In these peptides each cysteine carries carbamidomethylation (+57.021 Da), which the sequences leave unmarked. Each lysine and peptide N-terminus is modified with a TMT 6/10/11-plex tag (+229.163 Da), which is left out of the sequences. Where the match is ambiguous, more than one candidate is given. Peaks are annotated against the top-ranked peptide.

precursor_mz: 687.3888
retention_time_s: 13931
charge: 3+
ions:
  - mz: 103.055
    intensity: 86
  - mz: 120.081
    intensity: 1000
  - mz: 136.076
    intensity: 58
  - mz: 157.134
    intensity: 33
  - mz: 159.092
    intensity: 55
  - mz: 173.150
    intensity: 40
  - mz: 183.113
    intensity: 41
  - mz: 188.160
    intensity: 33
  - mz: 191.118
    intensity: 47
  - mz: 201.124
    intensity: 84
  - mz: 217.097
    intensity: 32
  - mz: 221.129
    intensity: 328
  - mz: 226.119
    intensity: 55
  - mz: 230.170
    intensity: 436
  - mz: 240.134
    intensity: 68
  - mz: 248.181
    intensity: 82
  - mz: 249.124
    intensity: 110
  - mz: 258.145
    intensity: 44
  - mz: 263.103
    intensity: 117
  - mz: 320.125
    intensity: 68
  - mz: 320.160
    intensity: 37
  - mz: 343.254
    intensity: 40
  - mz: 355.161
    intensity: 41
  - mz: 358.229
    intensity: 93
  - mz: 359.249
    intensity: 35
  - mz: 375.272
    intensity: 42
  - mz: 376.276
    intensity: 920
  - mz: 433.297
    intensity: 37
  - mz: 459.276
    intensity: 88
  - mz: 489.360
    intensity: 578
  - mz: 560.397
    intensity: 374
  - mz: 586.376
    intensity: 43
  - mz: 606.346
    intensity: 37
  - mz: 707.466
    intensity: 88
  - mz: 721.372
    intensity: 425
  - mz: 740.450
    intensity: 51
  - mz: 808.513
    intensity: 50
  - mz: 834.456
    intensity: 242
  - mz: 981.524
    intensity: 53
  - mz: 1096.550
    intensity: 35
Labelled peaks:
| m/z | ion |
|---|---|
| 376.28 | y1 +K |
| 489.36 | y2 +I |
| 560.40 | y3 +A |
| 707.47 | y4 +F |
| 808.51 | y5 +T |
| 358.23 | b1 +Q |
| 459.28 | b2 +T |
| 606.35 | b3 +F |
| 721.37 | b4 +D |
| 834.46 | b5 +I |
| 981.52 | b6 +F |
| 1096.55 | b7 +D |
| 359.25 | y1-NH3 |
| 183.11 | int VT-H2O |
| 201.12 | int VT |
| 221.13 | int TF-CO |
| 240.13 | int GVT-H2O |
| 249.12 | int TF |
| 258.15 | int GVT |
| 263.10 | int FD |
| 320.13 | int FDG |
| 320.16 | int TFA |
| 120.08 | Imm-F |
| 230.17 | intact tag |
Peptide matches: {"QTFDIFDGVTFAIK": "near certain, 99%"}
Molecular formula: C92[13C]8H152N18[15N]2O26; Calculated mass: 2059.1396 Da; Error: +2.4 ppm; Backbone bonds with an ion: 12 of 13

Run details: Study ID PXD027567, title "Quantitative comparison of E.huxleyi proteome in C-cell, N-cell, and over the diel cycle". This one is from Emiliania huxleyi. The sample was digested using trypsin. Instrument: Q Exactive HF; fragmentation: HCD.